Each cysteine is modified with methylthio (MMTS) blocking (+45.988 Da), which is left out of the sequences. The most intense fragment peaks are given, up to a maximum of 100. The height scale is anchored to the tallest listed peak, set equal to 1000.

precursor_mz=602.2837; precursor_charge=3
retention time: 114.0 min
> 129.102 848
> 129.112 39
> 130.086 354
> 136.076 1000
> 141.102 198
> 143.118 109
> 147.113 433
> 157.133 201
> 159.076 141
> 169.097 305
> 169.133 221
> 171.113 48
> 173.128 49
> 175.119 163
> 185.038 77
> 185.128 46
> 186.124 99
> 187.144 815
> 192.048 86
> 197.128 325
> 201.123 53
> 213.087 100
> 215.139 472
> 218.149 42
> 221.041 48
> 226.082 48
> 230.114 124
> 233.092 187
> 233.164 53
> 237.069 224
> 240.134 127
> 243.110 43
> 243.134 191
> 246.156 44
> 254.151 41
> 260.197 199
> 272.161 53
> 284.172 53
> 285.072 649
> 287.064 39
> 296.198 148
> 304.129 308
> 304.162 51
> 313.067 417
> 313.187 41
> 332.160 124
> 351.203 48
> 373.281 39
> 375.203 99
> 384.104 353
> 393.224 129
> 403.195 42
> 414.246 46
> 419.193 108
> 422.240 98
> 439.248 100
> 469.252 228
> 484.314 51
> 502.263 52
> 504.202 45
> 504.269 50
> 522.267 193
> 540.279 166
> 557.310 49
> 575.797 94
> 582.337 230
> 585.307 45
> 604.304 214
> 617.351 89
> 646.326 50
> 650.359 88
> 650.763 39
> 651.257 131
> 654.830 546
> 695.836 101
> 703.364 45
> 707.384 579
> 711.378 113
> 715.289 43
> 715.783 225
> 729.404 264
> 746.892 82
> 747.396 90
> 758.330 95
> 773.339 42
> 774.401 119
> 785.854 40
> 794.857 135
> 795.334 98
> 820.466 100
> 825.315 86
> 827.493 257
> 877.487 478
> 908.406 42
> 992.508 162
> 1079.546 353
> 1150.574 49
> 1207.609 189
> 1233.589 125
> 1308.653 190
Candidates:
1. YCAITGASDGIGKEFAR: 99%
Modifications: only the fixed ones | Calculated monoisotopic mass: 1803.8284 Da | Precursor mass error: +0.5 ppm | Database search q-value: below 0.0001 | Source protein: Very-long-chain 3-oxoacyl-CoA reductase (IFA38, P38286) | Position in protein: 64-80 | Precursor neutral mass: 1803.829 Da
Marked peaks: 175.119 = y1 +R; 246.156 = y2 +A; 393.224 = y3 +F; 522.267 = y4 +E; 650.359 = y5 +K; 707.384 = y6 +G; 820.466 = y7 +I; 877.487 = y8 +G; 439.248 = y8 2+; 992.508 = y9 +D; 1079.546 = y10 +S; 540.279 = y10 2+; 1150.574 = y11 +A; 575.797 = y11 2+; 1207.609 = y12 +G; 604.304 = y12 2+; 1308.653 = y13 +T; 654.830 = y13 2+; 711.378 = y14 2+ +I; 746.892 = y15 2+ +A; 313.067 = b2 +YC; 384.104 = b3 +A; 285.072 = a2; 230.114 = int. TGA; 254.151 = int. ITG-H2O; 272.161 = int. ITG; 129.112 = imm R; 136.076 = imm Y; 747.396 = y15 2+ isotope

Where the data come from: The sample originates from Saccharomyces cerevisiae. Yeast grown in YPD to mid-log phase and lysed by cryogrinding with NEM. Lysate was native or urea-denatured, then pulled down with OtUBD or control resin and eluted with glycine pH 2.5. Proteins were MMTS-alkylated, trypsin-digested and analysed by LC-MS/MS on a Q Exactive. The peptides come from proteins digested with trypsin. Mass spectrometer: Q Exactive.